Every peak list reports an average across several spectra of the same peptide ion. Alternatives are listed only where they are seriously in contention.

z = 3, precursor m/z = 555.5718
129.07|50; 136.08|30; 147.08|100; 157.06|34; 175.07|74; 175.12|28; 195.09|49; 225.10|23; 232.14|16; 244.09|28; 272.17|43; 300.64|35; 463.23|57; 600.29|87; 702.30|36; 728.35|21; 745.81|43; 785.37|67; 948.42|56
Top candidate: SSSGSSSHYGQHGSGSR
Estimated probability: 99%
Mods: none; Formula: C64H97N25O28; Monoisotopic mass: 1663.6935 Da; Matched intensity: 83%; Bonds covered: 7 of 16; Species: Homo sapiens; Order not fixed by the main ion series: S3-H8, G13-S16
Annotated peaks: [(175.12, "y(1)"), (463.23, "y(5)"), (600.29, "y(6)"), (300.64, "y(6)++"), (728.35, "y(7)"), (785.37, "y(8)"), (948.42, "y(9)"), (175.07, "b(2)"), (745.81, "b(16)++"), (195.09, "y(4)-NH3++"), (157.06, "b(2)-H2O"), (244.09, "b(3)-H2O"), (147.08, "a(2)"), (225.10, "internal SH"), (136.08, "imm Y")]

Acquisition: Origin (species): Homo sapiens. The fragmentation method was HCD.